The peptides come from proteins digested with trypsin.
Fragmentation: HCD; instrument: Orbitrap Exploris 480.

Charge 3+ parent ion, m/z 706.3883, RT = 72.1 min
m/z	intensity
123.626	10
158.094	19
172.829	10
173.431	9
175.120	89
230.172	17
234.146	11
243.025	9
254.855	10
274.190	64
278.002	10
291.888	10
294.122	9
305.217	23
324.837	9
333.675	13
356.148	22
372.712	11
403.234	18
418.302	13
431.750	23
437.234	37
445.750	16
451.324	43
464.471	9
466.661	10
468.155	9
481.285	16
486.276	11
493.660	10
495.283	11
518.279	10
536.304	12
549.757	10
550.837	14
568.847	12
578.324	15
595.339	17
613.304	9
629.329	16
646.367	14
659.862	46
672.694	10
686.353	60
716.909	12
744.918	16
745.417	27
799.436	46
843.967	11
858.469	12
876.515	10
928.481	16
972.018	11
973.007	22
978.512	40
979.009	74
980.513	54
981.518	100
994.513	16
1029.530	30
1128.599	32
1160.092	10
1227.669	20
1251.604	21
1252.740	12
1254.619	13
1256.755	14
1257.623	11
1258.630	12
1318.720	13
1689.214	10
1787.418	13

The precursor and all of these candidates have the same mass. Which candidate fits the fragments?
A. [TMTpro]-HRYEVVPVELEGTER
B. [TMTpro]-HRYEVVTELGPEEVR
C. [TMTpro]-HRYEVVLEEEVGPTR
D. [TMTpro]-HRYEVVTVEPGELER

Answer: B
Matched b and y ions stand at 7 for A, 17 for B, 7 for C and 9 for D.

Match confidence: 99%
Fragment annotation: y(1)-NH3 (158.094) | y(1) (175.120) | y(2) (274.190) | whole tag (305.217) | int(PEE) (356.148) | b(3)-NH3 2+ (372.712) | y(3) (403.234) | b(4)-NH3 2+ (437.234) | b(4) 2+ (445.750) | b(5)-H2O 2+ (486.276) | b(5) 2+ (495.283) | b(6)-NH3 2+ (536.304) | b(7) 2+ (595.339) | y(5) (629.329) | b(8) 2+ (659.862) | y(6) (686.353) | b(10) 2+ (744.918) | b(10) 2+ iso1 (745.417) | y(7) (799.436) | y(8) (928.481) | b(14) 2+ (972.018) | y(9) (1029.530) | y(10) (1128.599) | y(11) (1227.669) | b(8) (1318.720)